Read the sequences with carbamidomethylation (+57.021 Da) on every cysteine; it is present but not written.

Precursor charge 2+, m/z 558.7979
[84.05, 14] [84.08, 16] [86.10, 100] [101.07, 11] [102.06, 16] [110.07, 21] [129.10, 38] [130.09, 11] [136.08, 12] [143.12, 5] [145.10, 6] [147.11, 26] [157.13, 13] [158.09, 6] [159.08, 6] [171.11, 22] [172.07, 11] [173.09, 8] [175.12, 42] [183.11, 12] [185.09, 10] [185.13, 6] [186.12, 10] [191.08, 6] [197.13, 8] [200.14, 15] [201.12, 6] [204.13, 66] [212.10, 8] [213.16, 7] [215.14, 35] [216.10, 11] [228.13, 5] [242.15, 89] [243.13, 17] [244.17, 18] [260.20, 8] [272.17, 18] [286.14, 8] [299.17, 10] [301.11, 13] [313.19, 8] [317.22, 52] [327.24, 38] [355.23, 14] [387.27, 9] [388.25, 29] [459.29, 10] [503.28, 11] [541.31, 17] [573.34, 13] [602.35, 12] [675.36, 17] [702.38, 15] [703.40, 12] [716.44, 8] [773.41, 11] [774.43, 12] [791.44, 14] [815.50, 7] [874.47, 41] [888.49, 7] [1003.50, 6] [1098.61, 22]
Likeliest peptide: LETAEADIVR
Match probability: 99%
Modified residues: none
Molecular formula: C47H81N13O18
Calculated monoisotopic mass: 1115.5823 Da
Backbone bonds with an ion: 7 of 9
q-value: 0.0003
Source protein: Valine--tRNA ligase (valS, A0ABY3Z8G7)
Protein positions: 861-870
Organism: Streptomyces rimosus
Precursor neutral mass: 1115.581 Da
Annotated peaks: 84.05 (immonium E-H2O); 86.10 (immonium L/I); 102.06 (immonium E); 158.09 (y(1)-NH3); 175.12 (y(1)); 215.14 (a(2)); 243.13 (b(2)); 387.27 (y(3)); 573.34 (y(5)); 702.38 (y(6)); 773.41 (y(7)); 874.47 (y(8)); 1003.50 (y(9))

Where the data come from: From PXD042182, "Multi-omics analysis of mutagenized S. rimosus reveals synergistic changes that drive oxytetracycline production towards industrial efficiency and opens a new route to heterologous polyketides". The specimen is from Streptomyces rimosus subsp. rimosus. The digesting enzyme was trypsin. The mass spectrometer was Q Exactive HF. Peaks come from MaxQuant's processed lists, in which most multiply charged fragments are given as 1+.